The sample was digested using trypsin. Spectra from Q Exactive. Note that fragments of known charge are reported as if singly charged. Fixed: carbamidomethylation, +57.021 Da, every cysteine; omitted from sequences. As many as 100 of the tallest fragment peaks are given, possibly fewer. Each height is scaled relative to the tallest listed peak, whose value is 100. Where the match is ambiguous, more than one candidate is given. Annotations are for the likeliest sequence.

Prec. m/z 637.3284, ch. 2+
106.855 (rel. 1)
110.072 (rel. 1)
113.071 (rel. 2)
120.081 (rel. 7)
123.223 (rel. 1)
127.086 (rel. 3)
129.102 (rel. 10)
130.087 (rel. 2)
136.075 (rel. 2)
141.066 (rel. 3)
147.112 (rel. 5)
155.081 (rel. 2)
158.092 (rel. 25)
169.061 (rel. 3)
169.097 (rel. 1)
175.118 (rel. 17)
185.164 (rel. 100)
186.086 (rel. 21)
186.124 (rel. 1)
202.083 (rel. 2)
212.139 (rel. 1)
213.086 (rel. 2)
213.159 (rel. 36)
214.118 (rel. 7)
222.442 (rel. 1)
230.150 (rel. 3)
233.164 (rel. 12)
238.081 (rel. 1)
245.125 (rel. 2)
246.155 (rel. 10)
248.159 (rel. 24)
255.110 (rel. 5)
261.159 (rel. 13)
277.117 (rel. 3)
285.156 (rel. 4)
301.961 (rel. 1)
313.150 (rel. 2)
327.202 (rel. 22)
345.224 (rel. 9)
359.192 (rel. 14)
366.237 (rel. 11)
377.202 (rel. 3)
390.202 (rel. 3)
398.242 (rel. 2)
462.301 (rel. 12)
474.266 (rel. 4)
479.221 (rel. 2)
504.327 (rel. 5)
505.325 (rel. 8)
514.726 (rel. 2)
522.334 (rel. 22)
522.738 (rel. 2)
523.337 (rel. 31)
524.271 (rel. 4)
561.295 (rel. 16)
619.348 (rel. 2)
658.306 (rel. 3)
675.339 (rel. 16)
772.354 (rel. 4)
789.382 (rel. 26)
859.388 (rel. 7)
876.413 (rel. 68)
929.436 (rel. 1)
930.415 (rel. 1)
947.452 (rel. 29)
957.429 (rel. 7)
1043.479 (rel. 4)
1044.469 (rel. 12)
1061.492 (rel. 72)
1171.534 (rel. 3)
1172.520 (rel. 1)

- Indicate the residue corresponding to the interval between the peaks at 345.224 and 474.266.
  The observed gap, 129.042, agrees with the residue mass of glutamate (E), 129.043.

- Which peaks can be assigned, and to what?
  y1 = 175.12 | y2 = 246.16 | y3 = 345.22 | y4 = 474.27 | y5 = 561.30 | y6 = 675.34 | y7 = 789.38 | y8 = 876.41 | y9 = 947.45 | y10 = 1061.49 | b2 = 213.16 | b3 = 327.20 | b4 = 398.24 | b9 = 929.44 | y1-NH3 = 158.09 | y7-NH3 = 772.35 | y8-NH3 = 859.39 | y10-H2O = 1043.48 | y10-NH3 = 1044.47 | y10-NH3++ = 522.74 | a2 = 185.16 | internal NA = 186.09 | internal VN-CO = 186.12 | internal SN = 202.08 | internal VN = 214.12 | internal VNA = 285.16

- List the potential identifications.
  LVNASNNSEVAR - high

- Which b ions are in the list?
  b2, b3, b4 and b9.

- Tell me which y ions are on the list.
  y1, y2, y3, y4, y5, y6, y7, y8, y9 and y10.